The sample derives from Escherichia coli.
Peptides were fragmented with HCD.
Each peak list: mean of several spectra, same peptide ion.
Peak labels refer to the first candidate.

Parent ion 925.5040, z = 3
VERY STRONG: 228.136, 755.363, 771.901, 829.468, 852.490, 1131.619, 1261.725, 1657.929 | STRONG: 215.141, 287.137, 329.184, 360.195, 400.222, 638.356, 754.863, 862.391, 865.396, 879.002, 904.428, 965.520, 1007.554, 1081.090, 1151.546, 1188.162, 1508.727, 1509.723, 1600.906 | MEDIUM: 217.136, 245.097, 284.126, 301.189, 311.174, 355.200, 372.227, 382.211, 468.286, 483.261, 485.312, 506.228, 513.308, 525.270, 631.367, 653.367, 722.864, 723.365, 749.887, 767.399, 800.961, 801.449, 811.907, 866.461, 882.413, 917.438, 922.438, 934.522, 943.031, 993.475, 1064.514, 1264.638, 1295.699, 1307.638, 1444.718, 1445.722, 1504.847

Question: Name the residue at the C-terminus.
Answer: The residue is lysine (K).

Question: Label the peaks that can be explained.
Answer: 215.141 = internal IT, 228.136 = internal QV, 284.126 = internal GPE, 287.137 = internal ASGA, 301.189 = a4, 311.174 = b4-H2O, 329.184 = b4, 372.227 = a5, 382.211 = b5-H2O, 400.222 = b5, 485.312 = a6, 506.228 = internal TFEQ, 513.308 = b6, 525.270 = y4, 631.367 = y11++, 638.356 = y5, 767.399 = y6, 800.961 = y14++, 801.449 = y14++ isotope, 829.468 = y15++, 866.461 = y7, 879.002 = y16++, 934.522 = y17-NH3++, 943.031 = y17++, 1007.554 = y18++, 1081.090 = y19++, 1131.619 = y20++, 1188.162 = y21++, 1261.725 = y11, 1295.699 = y24++, 1600.906 = y14, 1657.929 = y15

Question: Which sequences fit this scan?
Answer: LASGAITFEQVGPELPAKVVELSYQK (firm)